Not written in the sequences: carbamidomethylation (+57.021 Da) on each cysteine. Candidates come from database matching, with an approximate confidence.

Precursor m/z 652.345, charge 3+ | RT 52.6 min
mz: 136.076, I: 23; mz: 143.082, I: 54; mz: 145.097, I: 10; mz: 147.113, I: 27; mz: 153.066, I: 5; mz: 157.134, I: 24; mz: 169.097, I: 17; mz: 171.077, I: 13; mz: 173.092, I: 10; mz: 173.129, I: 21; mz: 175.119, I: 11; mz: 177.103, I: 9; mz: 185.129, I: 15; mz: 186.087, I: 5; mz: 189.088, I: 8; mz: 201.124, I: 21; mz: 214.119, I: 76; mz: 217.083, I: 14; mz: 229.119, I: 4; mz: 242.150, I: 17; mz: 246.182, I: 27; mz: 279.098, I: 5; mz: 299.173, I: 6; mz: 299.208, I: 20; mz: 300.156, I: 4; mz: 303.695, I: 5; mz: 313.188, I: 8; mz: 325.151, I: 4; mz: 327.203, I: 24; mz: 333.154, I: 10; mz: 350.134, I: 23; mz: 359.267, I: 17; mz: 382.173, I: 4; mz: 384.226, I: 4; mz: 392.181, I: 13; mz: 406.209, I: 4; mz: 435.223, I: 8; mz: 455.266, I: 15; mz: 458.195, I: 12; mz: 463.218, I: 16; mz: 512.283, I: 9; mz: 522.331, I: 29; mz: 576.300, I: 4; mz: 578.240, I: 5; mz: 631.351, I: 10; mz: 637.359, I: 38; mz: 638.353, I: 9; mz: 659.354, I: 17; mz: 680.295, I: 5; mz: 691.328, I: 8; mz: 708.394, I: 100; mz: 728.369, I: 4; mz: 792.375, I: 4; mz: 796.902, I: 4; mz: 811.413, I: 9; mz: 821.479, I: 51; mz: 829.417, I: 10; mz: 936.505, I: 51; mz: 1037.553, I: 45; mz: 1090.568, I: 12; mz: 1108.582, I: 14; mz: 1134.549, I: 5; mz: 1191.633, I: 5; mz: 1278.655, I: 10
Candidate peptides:
#1 AAALQGFSTATDLADYLVK	near certain, 99%
Formula: C88H139N21O29; Calculated mass: 1954.0048 Da; Explained intensity: 85%
Fragment annotation: 708.394 [y_6]; 214.119 [b_3]; 143.082 [b_2]; 821.479 [y_7]; 936.505 [y_8]; 1037.553 [y_9]; 637.359 [y_5]; 522.331 [y_4]; 147.113 [y_1]; 246.182 [y_2]; 157.134 [AL-28 internal]; 327.203 [b_4]; 136.076 [imm Y]; 350.134 [ADY internal]; 201.124 [DL-28 internal]; 299.208 [a_4]; 359.267 [y_3]; 659.354 [b_7]; 242.150 [LQ internal]; 463.218 [LADY internal]; 185.129 [AL internal]; 455.266 [b_5]; 1108.582 [y_10]; 217.083 [TD internal]; 171.077 [ST-18 internal]; 392.181 [DYL internal]; 1090.568 [y_10-18]; 829.417 [b_9-18]; 173.092 [TA internal]; 333.154 [QGF internal]; 145.097 [TA-28 internal]; 1278.655 [y_12-18]; 512.283 [b_6]; 189.088 [ST internal]; 313.188 [ALQ internal]; 299.173 [LQG internal]; 279.098 [DY internal]; 1134.549 [b_12]; 1191.633 [y_11-18]; 186.087 [QG internal]; 384.226 [AALQ internal]; 300.156 [DLA internal]; 728.369 [b_8-18]; 229.119 [DL internal]

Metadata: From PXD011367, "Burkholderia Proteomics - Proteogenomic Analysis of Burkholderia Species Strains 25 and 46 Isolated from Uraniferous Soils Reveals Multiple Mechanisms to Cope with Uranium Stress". Taxon: Burkholderia sp. H5.7(2011). Conditions of this sample: strain: SRS-46; genome: SAMN08567954; material: cells; treatment: untreated (no uranium); dose: 0 µM uranium; time: 1 day; medium: 4 M medium with 0.04% yeast extract. The protein sample was treated with trypsin for digestion. Instrument of acquisition: Q Exactive.